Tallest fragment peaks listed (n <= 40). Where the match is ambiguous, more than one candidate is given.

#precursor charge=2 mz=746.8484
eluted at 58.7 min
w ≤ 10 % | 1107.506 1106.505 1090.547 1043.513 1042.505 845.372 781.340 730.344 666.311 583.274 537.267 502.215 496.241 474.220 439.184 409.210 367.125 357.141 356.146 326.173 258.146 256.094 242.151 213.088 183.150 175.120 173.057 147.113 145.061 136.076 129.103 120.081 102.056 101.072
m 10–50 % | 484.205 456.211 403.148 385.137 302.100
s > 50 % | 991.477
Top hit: N(+0.98)GETVPIDEQFDK
Probability: 0.99
Modified residues: deamidation on N1
Calculated mass: 1491.6729 Da
Matched intensity: 75%
Species: Homo sapiens
Order not shown by the fragments: N1-G2, P6-I7, F11-D12
Annotation:
imm(Q): 101.07
imm(E): 102.06
imm(F): 120.08
y1-18: 129.10
a2: 145.06
y1: 147.11
b2: 173.06
b3: 302.10
PID internal: 326.17
b4-18: 385.14
b4: 403.15
y3: 409.21
a5: 474.22
b5-18: 484.21
y8^2+: 496.24
b5: 502.22
y4: 537.27
PIDEQ internal: 583.27
y5: 666.31
PIDEQF internal: 730.34
y6: 781.34
y8: 991.48
y9: 1090.55

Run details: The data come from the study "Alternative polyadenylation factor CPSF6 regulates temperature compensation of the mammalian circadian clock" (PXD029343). The sample is from Homo sapiens. The digest was prepared with trypsin. The measurements used Q Exactive HF as the mass spectrometer and HCD for fragmentation.